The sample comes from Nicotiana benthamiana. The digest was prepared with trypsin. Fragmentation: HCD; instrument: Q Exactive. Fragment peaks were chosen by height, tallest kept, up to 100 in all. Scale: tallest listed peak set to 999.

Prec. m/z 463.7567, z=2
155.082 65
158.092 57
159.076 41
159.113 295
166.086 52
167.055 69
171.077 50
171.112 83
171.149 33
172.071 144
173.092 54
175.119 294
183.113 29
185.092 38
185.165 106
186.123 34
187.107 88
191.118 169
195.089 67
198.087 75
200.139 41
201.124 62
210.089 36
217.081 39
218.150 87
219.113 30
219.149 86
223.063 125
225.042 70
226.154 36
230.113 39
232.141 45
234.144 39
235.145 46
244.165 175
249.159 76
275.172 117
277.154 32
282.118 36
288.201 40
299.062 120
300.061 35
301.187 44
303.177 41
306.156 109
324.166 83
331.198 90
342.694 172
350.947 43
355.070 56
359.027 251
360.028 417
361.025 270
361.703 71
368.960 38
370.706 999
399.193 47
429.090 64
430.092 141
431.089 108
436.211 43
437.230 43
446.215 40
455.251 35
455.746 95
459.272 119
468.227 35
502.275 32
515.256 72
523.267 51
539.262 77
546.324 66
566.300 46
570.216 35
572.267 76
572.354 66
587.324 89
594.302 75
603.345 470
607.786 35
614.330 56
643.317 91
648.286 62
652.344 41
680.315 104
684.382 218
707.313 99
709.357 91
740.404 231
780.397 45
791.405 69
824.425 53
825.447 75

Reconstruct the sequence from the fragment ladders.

The precursor at m/z 463.7567, charge 2+, has a neutral mass of 925.499 Da.

y ladder, starting at 19.018 for water plus a proton, read from the C-terminus:
y2 218.150: +199.132 = maybe A + K; order not shown
y3 275.172: +57.022 = G
y(n) 546.324: +271.152 = a gap, not read here
y(n) 603.345: +57.021 = G
y(n) 740.404: +137.059 = H
MH+ minus the last y ion: 186.10 = maybe S + V; order not shown

The b series is read from the N-terminus and starts from a proton (1.007):
b2 187.107: +186.100 = maybe S + V; order not shown
b3 324.166: +137.059 = H
b5 468.227: +144.061 = maybe G + S; order not shown
b6 539.262: +71.035 = A
b7 652.344: +113.082 = L/I
b8 709.357: +57.013 = G
b9 780.397: +71.040 = A
Subtracting water and the last b ion from MH+: 128.10 = K

Across the two ladders, b 468.227 to the complement of y 546.324: 87.04 = S

Combined: <186.100>HGSALGAK. These steps give only the mass of each gap. Read L as L or I.

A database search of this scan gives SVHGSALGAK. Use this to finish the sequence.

186.100 = SV (calculated 186.100)
Whole peptide: calculated 925.498 Da, measured 925.499.

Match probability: 0.99
Identified fragments: y8²⁺ = 370.706; y7 = 603.345; a2 = 159.113; y8 = 740.404; y3 = 275.172; b3-H2O = 306.156; b8 = 709.357; b2 = 187.107; y2 = 218.150; b3 = 324.166; b6 = 539.262; y8-H2O²⁺ = 361.703; y6 = 546.324; y2-NH3 = 201.124; b9 = 780.397; y2-H2O = 200.139; b7 = 652.344; int(HGS) = 282.118; b5 = 468.227; parent-NH3²⁺ = 455.251